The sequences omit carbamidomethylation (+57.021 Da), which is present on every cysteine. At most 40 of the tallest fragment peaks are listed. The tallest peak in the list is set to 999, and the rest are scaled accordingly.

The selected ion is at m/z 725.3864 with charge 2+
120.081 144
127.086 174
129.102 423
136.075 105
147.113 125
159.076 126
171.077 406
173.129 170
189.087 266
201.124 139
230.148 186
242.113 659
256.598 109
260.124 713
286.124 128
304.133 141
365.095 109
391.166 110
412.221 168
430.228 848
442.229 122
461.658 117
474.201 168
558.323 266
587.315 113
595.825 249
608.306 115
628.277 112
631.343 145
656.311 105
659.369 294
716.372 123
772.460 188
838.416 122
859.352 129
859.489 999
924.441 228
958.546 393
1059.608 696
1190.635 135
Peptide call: TSAMTVSITKPGEK (prob. 99%)
Calculated monoisotopic mass: 1448.7545 Da
Explained intensity: 83%
Bonds covered: 10 of 13
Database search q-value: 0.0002
Protein match: ErfK/YbiS/YcfS/YnhG (ANACAC_01159, B0MC68)
Position in protein: 330-343
Observed mass: 1448.758 Da
Fragment matches: 147.113 [y1] | 430.228 [y4] | 558.323 [y5] | 659.369 [y6] | 772.460 [y7] | 859.489 [y8] | 958.546 [y9] | 1059.608 [y10] | 1190.635 [y11] | 595.825 [y11²⁺] | 631.343 [y12²⁺] | 189.087 [b2] | 260.124 [b3] | 391.166 [b4] | 129.102 [y1-H2O] | 412.221 [y4-H2O] | 587.315 [y11-NH3²⁺] | 171.077 [b2-H2O] | 242.113 [b3-H2O] | 474.201 [b5-H2O] | 716.372 [parent-H2O²⁺] | 159.076 [internal-SA] | 173.129 [internal-TV-CO] | 201.124 [internal-TV] | 230.148 [internal-TK] | 286.124 [internal-AMT-H2O] | 304.133 [internal-AMT]

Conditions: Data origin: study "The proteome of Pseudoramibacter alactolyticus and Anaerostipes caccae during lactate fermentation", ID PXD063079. The study covers Anaerostipes caccae and Pseudoramibacter alactolyticus. Experimental condition: material: cells; time: mid-exponential phase. Digestion of the proteins employed trypsin. How were the spectra acquired? On Q Exactive, using HCD.